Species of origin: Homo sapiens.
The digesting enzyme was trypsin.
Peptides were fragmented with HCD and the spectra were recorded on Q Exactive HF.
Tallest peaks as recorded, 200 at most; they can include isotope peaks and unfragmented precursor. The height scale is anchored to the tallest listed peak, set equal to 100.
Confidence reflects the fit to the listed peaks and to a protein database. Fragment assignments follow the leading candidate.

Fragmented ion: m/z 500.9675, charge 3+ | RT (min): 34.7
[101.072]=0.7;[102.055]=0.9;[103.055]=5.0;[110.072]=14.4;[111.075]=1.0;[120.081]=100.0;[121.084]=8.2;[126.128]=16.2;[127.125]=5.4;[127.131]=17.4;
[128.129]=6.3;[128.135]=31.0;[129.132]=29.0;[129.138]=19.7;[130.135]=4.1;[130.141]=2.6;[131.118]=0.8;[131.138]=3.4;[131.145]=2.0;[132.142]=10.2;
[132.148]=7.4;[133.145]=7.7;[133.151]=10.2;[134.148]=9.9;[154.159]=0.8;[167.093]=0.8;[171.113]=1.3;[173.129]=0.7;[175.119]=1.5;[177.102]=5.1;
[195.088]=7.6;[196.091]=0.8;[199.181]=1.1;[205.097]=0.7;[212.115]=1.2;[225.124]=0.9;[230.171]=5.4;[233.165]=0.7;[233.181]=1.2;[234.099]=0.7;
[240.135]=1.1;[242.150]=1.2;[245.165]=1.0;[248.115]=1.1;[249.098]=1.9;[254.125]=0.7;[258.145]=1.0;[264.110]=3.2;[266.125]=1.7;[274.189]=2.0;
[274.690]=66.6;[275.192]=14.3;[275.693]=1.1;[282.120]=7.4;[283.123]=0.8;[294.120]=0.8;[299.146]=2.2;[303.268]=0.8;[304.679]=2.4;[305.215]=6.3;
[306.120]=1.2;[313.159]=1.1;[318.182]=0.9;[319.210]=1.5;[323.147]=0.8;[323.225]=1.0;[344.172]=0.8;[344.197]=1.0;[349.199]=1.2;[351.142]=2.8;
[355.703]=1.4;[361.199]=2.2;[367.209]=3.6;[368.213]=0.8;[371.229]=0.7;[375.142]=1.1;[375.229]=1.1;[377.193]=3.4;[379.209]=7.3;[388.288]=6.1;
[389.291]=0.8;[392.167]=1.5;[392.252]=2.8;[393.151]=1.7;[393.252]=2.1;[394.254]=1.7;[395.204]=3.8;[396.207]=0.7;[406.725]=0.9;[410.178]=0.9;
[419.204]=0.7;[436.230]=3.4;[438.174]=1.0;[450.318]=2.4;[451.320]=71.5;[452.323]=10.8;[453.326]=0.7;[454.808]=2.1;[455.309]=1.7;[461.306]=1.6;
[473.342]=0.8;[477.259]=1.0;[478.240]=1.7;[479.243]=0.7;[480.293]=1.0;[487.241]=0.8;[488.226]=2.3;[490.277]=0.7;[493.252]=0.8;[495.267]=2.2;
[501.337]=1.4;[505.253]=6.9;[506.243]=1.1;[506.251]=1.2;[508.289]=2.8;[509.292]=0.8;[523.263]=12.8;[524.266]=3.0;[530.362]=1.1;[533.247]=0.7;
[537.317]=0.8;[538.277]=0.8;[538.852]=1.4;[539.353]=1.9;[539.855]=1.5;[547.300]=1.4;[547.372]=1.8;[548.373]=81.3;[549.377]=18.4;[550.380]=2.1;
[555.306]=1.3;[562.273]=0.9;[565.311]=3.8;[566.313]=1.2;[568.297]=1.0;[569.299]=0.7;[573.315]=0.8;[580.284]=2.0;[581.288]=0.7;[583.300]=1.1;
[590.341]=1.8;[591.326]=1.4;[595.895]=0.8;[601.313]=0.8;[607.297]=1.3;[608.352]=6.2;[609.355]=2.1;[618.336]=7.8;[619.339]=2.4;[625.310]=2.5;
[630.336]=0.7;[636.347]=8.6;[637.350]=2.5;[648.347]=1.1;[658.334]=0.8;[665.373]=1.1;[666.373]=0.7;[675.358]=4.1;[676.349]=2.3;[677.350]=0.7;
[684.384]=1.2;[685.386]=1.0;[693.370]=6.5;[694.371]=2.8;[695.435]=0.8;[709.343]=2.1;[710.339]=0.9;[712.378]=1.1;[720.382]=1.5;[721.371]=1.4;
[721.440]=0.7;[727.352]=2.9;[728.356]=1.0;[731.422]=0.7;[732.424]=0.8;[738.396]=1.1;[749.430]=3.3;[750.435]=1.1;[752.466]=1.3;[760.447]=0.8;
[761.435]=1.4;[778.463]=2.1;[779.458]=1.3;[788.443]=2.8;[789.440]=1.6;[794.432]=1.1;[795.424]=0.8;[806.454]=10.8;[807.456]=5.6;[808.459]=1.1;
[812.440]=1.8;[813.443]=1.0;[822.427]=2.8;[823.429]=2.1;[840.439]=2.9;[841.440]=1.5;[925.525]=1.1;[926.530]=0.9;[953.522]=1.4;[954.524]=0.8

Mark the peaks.
120.081 immonium F, 548.373 y2, 451.320 y1, 274.690 y2²⁺, 128.135 tag reporter, 129.132 tag reporter, 129.138 tag reporter, 549.377 y2 13C, 127.131 tag reporter, 126.128 tag reporter, 110.072 immonium H, 275.192 y2²⁺ 13C, 523.263 b5, 452.323 y1 13C, 806.454 b8, 132.142 tag reporter, 133.151 tag reporter, 134.148 tag reporter, 636.347 b6, 121.084 immonium F 13C, 618.336 b6-H2O, 133.145 tag reporter, 195.088 internal-HG, 132.148 tag reporter, 282.120 internal-HGS, 379.209 b3, 505.253 b5-H2O, 305.215 cleaved tag, 128.129 tag reporter, 608.352 a6, 807.456 b8 13C, 127.125 tag reporter, 177.102 internal-GF-CO, 130.135 tag reporter, 395.204 internal-HGSI, 131.138 tag reporter, 436.230 b4, 749.430 b7, 264.110 internal-HGS-H2O, 524.266 b5 13C, 788.443 b8-H2O, 130.141 tag reporter, 637.350 b6 13C, 619.339 b6-H2O 13C, 495.267 a5, 361.199 b3-H2O, 550.380 y2 13C2, 778.463 a8, 609.355 a6 13C, 131.145 tag reporter, 266.125 internal-QH, 789.440 b8-H2O 13C, 953.522 b9, 171.113 internal-LG, 752.466 y4, 242.150 b2, 925.525 a9, 750.435 b7 13C, 240.135 internal-GSI-H2O, 808.459 b8 13C2, 275.693 y2²⁺ 13C2, 530.362 y2-H2O, 258.145 internal-GSI, 111.075 immonium H 13C, 926.530 a9 13C, 318.182 internal-LGF, 410.178 internal-QHGS, 225.124 b2-NH3, 323.147 internal-QHG, 167.093 internal-HG-CO, 283.123 internal-HGS 13C, 695.435 y3, 954.524 b9 13C, 196.091 internal-HG 13C, 205.097 internal-GF, 731.422 b7-H2O, 419.204 b4-NH3, 371.229 internal-GSIL, 453.326 y1 13C2, 721.440 a7, 101.072 immonium Q, 396.207 internal-HGSI 13C

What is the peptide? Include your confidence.
LQHGSILGFPK(tmtpro)
Assignment confidence: 99%
Alternatives: nothing close

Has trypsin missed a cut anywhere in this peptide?
Zero.